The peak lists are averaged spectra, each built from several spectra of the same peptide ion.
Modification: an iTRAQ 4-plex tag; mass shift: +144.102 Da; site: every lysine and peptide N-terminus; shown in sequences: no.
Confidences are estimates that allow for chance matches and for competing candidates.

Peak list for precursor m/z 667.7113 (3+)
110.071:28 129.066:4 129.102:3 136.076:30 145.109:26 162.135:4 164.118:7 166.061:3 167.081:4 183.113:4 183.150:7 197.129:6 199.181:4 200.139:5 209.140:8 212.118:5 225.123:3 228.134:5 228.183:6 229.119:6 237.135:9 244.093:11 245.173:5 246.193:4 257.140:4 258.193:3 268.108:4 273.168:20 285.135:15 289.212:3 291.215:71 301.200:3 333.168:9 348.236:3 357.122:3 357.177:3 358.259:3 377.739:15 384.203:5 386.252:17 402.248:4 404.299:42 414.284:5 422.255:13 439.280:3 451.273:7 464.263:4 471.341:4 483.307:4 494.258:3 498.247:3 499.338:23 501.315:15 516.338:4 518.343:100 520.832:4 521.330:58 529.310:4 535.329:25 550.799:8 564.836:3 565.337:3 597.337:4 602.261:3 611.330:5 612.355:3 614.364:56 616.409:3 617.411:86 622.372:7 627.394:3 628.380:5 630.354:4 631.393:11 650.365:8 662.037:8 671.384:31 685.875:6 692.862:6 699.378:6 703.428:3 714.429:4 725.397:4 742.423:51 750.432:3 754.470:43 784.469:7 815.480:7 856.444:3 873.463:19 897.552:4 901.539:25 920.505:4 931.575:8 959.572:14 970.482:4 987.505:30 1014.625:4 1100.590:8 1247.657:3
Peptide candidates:
  QILDQMNIFHVNLK (prob. 99%)
Formula: C85[13C]6H149N23[15N]2O23S
Share of listed intensity explained: 68%
Peak identities:
110.071  Imm-H
145.109  tag ion
200.139  int. NI-28
209.140  int. HV-28
228.134  int. NI
229.119  int. LD
237.135  int. HV
244.093  int. DQ
245.173  a1
257.140  int. FH-28
273.168  b1
285.135  int. FH
291.215  y1
357.177  int. LDQ
358.259  a2
377.739  y5^2+
384.203  int. FHV
386.252  b2
404.299  y2
451.273  y6^2+
464.263  int. HVNL
471.341  a3
498.247  int. FHVN
499.338  b3
501.315  y3-17
518.343  y3
564.836  y8^2+
565.337  y8^2+ iso1
597.337  b4-17
614.364  b4
617.411  y4
630.354  y9^2+
662.037  prec-17^3+
685.875  y10-17^2+
692.862  b10^2+
714.429  a5
725.397  b5-17
742.423  b5
754.470  y5
856.444  b6-17
873.463  b6
901.539  y6
970.482  b7-17
987.505  b7
1014.625  y7
1100.590  b8
1247.657  b9

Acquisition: The sample originates from Plasmodium falciparum. Fragmentation type: HCD.